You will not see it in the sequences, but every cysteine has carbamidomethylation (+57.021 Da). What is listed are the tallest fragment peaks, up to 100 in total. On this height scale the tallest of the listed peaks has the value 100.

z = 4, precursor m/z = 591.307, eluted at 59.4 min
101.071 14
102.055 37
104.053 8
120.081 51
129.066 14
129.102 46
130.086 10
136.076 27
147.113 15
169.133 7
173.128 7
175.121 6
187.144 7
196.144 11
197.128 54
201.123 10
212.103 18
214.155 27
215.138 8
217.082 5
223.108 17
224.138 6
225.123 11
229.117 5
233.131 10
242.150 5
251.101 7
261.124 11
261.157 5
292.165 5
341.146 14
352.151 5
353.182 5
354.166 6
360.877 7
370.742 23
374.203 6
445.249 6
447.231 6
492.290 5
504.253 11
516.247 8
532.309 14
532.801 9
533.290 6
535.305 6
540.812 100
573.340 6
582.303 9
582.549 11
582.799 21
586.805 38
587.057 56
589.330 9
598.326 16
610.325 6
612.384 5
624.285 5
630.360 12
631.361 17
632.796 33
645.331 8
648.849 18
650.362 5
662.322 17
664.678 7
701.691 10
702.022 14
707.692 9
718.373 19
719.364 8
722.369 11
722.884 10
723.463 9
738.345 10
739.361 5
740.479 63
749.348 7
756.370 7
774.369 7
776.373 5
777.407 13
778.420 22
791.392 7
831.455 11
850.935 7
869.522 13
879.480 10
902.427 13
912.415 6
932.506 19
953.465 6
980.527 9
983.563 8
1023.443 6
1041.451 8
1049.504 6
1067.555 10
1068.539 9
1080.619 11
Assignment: QIEYKEQFTDPNEPIRLNK
Certainty: 99%
PTMs: none
Monoisotopic mass: 2361.1965 Da
Intensity explained: 58%
Precursor neutral mass: 2361.199 Da
Order taken from the database: Q1-I2, Q7-F8, P14-L17
What each peak is:
540.812 → y9 2+
740.479 → y6
587.057 → precursor-H2O 4+ isotope
120.081 → imm(F)
129.102 → y1-H2O
586.805 → precursor-H2O 4+
102.055 → imm(E)
632.796 → b10-H2O 2+
136.076 → imm(Y)
214.155 → a2
370.742 → y6 2+
212.103 → internal PN
648.849 → y11 2+
598.326 → y10 2+
147.113 → y1
101.071 → a1
341.146 → internal PNE
777.407 → y13-H2O 2+
869.522 → y7
902.427 → b7-NH3
1080.619 → y9
225.123 → b2-NH3
130.086 → y1-NH3
738.345 → b12-H2O 2+
707.692 → y17 3+
645.331 → b5-NH3
983.563 → y8
516.247 → b4-H2O
664.678 → y16 3+
850.935 → y14 2+
360.877 → y9 3+
774.369 → b6-NH3
791.392 → b6
610.325 → y15 3+
354.166 → b3-NH3
1049.504 → b8-NH3
224.138 → b2-H2O
217.082 → internal TD
492.290 → y8 2+
261.157 → y2
353.182 → b3-H2O
242.150 → b2
292.165 → internal YK
Further peaks fit a co-eluting peptide: SYTIETIAER (2+), giving y1 175.121, b2 251.101, b3 352.151, y5 589.330, y6 718.373, y7 831.455, y8 932.506

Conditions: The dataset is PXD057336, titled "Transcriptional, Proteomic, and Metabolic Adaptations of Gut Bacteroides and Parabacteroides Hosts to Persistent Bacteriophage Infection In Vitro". The study asks how gut Bacteroides and Parabacteroides hosts adapt to persistent phage infection (crAss-like and other phages), allowing phage and host to coexist. Four phage-host pairs were serially co-cultured with phage, or without phage as controls, for 5 days in FAB medium, with 4 biological replicates each. Cell pellets and culture supernatants were collected at mid-log phase on day 5 for proteomics. Peptides were generated by digestion with trypsin. Recorded with HCD fragmentation (instrument: Orbitrap Exploris 480).